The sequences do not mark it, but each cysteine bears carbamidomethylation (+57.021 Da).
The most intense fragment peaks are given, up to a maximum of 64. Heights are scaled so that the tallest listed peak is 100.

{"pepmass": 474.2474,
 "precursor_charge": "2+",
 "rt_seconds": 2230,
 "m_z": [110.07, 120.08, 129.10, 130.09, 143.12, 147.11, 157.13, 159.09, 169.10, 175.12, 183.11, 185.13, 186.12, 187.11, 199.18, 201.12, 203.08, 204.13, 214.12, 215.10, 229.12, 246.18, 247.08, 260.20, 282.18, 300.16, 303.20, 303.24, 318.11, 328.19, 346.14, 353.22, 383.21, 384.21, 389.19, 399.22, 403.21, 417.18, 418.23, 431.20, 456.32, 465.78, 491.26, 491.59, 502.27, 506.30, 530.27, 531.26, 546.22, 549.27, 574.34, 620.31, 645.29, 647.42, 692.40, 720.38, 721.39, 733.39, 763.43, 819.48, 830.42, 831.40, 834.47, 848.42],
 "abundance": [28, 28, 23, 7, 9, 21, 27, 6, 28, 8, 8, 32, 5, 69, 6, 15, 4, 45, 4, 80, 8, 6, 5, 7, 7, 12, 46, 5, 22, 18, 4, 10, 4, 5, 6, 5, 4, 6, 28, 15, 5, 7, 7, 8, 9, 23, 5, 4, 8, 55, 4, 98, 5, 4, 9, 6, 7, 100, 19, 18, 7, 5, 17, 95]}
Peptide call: VN[+0.9840]LAMDVGK - 0.99
Mods: deamidation on N2
Precursor mass error: +0.9 ppm
Share of listed intensity explained: 72%
Backbone bonds with an ion: 8 of 8
Protein: Pyruvate kinase PKM (Pkm, P52480)
Species: Mus musculus
Neutral mass: 946.480 Da
Order not fixed by the main ion series: none
Fragment matches: 147.11 y_1 +K; 204.13 y_2 +G; 303.20 y_3 +V; 418.23 y_4 +D; 549.27 y_5 +M; 620.31 y_6 +A; 733.39 y_7 +L; 848.42 y_8 +N[+0.9840]; 215.10 b_2 +VN[+0.9840]; 328.19 b_3 +L; 399.22 b_4 +A; 530.27 b_5 +M; 645.29 b_6 +D; 129.10 y_1-H2O; 130.09 y_1-NH3; 186.12 y_2-H2O; 531.26 y_5-H2O; 830.42 y_8-H2O; 187.11 a_2; 502.27 a_5; 157.13 internal LA-CO; 185.13 internal LA; 201.12 internal N[+0.9840]L-CO; 203.08 internal AM; 229.12 internal N[+0.9840]L; 247.08 internal MD; 300.16 internal N[+0.9840]LA; 318.11 internal AMD; 417.18 internal AMDV; 431.20 internal N[+0.9840]LAM

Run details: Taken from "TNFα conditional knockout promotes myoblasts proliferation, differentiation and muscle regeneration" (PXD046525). Derived from Mus musculus. Experimental condition: material: primary myoblasts; genotype: floxed control (Tnf flox); time: 2 days differentiation; extract: cytoplasmic protein fraction. Proteins were cut into peptides with trypsin. Mass spectrometer Orbitrap Exploris 480, fragmentation HCD.